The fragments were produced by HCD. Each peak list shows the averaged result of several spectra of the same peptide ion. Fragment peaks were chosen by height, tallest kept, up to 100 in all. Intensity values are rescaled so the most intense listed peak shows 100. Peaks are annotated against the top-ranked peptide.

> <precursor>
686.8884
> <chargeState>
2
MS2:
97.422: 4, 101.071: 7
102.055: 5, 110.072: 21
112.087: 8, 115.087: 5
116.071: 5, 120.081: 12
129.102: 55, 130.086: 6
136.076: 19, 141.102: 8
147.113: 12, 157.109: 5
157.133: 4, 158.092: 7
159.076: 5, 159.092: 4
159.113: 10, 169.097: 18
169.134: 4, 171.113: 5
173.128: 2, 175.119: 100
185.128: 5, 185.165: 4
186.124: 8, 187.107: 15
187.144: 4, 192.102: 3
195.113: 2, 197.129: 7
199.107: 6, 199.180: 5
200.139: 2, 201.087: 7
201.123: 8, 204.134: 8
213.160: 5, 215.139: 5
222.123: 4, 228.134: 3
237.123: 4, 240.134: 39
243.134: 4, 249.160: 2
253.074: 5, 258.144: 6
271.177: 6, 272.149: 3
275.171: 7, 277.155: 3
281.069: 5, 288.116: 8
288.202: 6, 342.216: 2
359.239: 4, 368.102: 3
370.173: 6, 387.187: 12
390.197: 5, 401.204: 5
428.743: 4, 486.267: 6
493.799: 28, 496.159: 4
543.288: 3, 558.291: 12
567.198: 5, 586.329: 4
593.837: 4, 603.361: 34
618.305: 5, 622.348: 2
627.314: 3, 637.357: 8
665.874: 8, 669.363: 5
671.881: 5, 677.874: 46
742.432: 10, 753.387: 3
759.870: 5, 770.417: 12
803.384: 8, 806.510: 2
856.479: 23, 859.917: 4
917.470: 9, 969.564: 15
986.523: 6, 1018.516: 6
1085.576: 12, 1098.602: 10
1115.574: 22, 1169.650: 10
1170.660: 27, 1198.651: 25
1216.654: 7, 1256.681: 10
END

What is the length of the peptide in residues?
Peptide length = 12 residues.

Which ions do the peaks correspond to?
175.12 (y1+), 288.20 (y2+), 359.24 (y3+), 603.36 (y5+), 493.80 (y8++), 593.84 (y10++), 637.36 (y11++), 187.11 (b2+), 258.14 (b3+), 387.19 (b4+), 770.42 (b7+), 1085.58 (b10+), 543.29 (b10++), 1198.65 (b11+), 157.11 (y1-H2O+), 158.09 (y1-NH3+), 271.18 (y2-NH3+), 342.22 (y3-NH3+), 586.33 (y5-NH3+), 742.43 (y6-NH3+), 856.48 (y7-NH3+), 428.74 (y7-NH3++), 969.56 (y8-NH3+), 1098.60 (y9-NH3+), 1169.65 (y10-NH3+), 1256.68 (y11-NH3+), 169.10 (b2-H2O+), 240.13 (b3-H2O+), 753.39 (b7-NH3+), 159.11 (a2+), 1170.66 (a11+), 677.87 (parent-H2O++), 157.13 (int. AI-CO), 159.08 (int. SA), 185.13 (int. AI), 200.14 (int. LN-CO), 201.09 (int. AE), 215.14 (int. EL-CO), 228.13 (int. LN), 243.13 (int. EL), 288.12 (int. SAE), 401.20 (int. SAEL), 102.06 (immonium E), 112.09 (immonium R-NH3), 120.08 (immonium F)

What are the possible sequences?
VSAELNRPFAIR
Conf.: almost certain

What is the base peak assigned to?
At m/z 175.119: y1+, corresponding to the last residue (R), charge 1+.

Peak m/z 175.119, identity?
m/z 175.119 is due to y1+, that is, the last residue (R), charge 1+.

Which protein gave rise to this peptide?
AsmA family protein YhjG (yhjG, P37645), residues 42 to 53.

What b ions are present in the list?
b2, b3, b4, b7, b10 and b11.